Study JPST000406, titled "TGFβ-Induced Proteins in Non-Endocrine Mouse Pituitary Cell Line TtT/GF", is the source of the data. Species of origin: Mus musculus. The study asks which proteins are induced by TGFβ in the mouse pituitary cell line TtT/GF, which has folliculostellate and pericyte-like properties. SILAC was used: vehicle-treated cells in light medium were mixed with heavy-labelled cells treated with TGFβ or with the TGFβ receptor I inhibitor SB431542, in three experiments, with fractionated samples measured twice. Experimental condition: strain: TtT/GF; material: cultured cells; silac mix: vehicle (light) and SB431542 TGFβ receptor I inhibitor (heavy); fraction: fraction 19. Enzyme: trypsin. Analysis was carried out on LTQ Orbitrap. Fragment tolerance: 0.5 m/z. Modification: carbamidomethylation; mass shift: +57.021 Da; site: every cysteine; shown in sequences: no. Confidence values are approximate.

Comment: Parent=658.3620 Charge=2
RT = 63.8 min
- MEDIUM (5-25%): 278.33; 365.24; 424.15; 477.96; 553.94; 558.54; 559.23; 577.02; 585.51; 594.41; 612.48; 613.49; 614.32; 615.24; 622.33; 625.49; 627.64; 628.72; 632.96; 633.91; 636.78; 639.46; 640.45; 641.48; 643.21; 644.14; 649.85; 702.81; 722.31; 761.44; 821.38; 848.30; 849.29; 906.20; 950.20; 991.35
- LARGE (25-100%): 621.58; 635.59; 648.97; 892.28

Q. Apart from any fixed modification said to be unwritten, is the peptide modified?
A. Reportable modification: yes; a heavy SILAC label on R11.

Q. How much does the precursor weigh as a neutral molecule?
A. Result 1314.709 Da; calc: (m/z − 1.00728) × 2.

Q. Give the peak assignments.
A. 559.23: y4, 722.31: y5 +Y, 821.38: y6 +V, 892.28: y7 +A, 991.35: y8 +V, 424.15: b4, 594.41: b6 +AV, 648.97: p-18(2+)

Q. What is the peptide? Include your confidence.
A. NPLVAVYYTNR(+6.02)
ID confidence: 99%

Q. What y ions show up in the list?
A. y4, y5, y6, y7 and y8.